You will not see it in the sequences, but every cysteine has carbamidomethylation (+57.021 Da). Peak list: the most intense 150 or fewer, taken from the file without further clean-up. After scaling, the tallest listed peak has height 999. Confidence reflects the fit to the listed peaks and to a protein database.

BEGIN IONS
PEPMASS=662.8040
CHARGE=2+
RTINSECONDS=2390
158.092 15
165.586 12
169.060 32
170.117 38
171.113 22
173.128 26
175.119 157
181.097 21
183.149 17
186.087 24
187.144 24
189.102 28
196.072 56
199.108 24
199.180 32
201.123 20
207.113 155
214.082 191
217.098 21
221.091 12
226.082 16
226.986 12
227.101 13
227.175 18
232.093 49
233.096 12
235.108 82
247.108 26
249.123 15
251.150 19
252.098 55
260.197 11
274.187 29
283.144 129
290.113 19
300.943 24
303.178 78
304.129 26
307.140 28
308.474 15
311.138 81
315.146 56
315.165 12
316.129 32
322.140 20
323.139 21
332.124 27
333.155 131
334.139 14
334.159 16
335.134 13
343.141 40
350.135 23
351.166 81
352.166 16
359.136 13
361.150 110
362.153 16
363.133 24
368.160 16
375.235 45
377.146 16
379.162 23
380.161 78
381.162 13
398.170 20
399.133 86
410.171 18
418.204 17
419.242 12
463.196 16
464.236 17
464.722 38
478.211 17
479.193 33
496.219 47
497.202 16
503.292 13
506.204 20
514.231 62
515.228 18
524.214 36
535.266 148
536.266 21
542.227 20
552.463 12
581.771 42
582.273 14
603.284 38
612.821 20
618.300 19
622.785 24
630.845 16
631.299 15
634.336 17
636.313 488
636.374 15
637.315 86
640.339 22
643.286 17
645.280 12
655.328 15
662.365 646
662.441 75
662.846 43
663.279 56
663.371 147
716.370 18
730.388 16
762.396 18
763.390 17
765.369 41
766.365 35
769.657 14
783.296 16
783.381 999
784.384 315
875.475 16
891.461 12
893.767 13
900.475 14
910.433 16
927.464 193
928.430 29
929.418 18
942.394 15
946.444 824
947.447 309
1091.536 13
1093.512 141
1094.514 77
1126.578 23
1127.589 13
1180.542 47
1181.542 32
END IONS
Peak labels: 175.119 y1, 274.187 y2, 375.235 y3, 535.266 y4, 636.313 y5, 783.381 y6, 946.444 y7, 1093.512 y8, 1180.542 y9, 232.093 b3, 379.162 b4, 542.227 b5, 158.092 y1-NH3, 618.300 y5-H2O, 765.369 y6-H2O, 928.430 y7-H2O, 929.418 y7-NH3, 464.722 y7-H2O 2+, 581.771 y9-H2O 2+, 214.082 b3-H2O, 361.150 b4-H2O, 524.214 b5-H2O, 351.166 a4, 514.231 a5, 173.128 internal-TV-CO, 201.123 internal-TV, 207.113 internal-SF-CO, 217.098 internal-SF-H2O, 235.108 internal-SF, 249.123 internal-FT, 283.144 internal-FY-CO, 304.129 internal-SSF-H2O, 311.138 internal-FY, 322.140 internal-SSF, 363.133 internal-TCT, 380.161 internal-SFY-H2O, 398.170 internal-SFY, 233.096 b3 M+1, 352.166 a4 M+1, 362.153 b4-H2O M+1, 381.162 internal-SFY-H2O M+1, 536.266 y4 M+1, 582.273 y9-H2O 2+ M+1, 637.315 y5 M+1, 784.384 y6 M+1, 947.447 y7 M+1, 1094.514 y8 M+1, 1181.542 y9 M+1
Candidates, best first:
1. GSSFYFTCTVR (confidence 0.99)
Formula: C59H85N15O18S; Monoisotopic mass: 1323.5918 Da; Error: +1.3 ppm; Bond coverage: 9 of 10; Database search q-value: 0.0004; Precursor neutral mass: 1323.593 Da; Residues the ladder does not order: G1-S2

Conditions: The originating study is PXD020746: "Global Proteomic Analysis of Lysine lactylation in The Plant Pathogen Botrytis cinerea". Experimental condition: organism: Botrytis cinerea; strain: B05.10; material: mycelium; genotype: wild type; medium: YEPD; extract: anti-lactyllysine enriched tryptic peptides. Proteins were subjected to digestion with trypsin. The spectra come from Q Exactive HF, and fragmentation was by HCD.